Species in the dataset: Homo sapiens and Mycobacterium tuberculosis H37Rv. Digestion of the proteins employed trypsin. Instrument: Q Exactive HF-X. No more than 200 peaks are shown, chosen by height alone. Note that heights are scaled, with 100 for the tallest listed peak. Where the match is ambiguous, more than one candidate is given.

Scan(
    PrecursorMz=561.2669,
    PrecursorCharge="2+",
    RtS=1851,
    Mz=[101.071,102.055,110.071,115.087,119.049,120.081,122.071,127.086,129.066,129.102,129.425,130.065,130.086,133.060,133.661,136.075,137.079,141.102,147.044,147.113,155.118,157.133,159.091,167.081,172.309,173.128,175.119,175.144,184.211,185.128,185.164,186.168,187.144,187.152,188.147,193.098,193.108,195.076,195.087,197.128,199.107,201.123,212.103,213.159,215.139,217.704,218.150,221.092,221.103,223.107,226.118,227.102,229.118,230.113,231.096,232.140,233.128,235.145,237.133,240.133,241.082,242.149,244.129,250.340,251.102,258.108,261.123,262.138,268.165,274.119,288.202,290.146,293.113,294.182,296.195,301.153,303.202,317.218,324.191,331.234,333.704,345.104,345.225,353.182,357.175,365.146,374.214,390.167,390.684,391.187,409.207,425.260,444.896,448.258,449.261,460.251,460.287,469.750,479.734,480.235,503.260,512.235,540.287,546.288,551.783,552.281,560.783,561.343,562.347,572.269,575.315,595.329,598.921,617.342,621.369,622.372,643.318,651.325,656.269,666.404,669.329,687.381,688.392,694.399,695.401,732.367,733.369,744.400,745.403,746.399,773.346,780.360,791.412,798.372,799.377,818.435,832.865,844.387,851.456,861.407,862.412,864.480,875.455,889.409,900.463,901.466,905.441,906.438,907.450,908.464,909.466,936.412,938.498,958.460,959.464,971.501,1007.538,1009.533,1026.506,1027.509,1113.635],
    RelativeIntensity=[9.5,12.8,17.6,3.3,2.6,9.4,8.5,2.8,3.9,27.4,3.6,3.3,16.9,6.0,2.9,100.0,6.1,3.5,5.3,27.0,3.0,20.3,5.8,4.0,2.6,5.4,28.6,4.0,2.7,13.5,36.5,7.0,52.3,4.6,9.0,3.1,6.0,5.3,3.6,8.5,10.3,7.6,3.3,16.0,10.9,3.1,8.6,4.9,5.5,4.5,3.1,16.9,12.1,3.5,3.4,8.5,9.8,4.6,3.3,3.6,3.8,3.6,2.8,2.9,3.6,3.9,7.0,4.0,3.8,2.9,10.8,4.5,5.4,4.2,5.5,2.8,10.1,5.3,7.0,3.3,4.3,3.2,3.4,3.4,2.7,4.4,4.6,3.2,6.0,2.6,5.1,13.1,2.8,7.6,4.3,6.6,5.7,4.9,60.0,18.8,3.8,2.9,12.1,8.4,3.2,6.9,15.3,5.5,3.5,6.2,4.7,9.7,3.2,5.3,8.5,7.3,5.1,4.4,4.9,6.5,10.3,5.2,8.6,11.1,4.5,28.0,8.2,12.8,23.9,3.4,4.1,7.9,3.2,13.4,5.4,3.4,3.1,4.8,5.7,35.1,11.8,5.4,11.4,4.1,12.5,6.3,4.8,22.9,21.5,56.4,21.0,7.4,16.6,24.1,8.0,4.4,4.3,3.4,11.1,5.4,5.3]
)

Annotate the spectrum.
147.113 -> y1 | 303.202 -> y3 | 546.288 -> y5 | 732.367 -> y6 | 861.407 -> y7 | 958.460 -> y8 | 479.734 -> y8^2 | 261.123 -> b2 | 390.167 -> b3 | 129.102 -> y1-18 | 130.086 -> y1-17 | 844.387 -> y7-17 | 233.128 -> a2 | 656.269 -> int(PEWNE) | 102.055 -> immonium E | 136.075 -> immonium Y | 159.091 -> immonium W | 137.079 -> immonium Y iso1 | 480.235 -> y8^2 iso1 | 733.369 -> y6 iso1 | 862.412 -> y7 iso1 | 959.464 -> y8 iso1

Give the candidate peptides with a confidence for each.
  YPEWNEGVK - very strong
Probably mixed in: IVYGALEQAR (2+), giving 175.119 -> y1 | 213.159 -> b2 | 374.214 -> y3 | 503.260 -> y4 | 687.381 -> y6 | 744.400 -> y7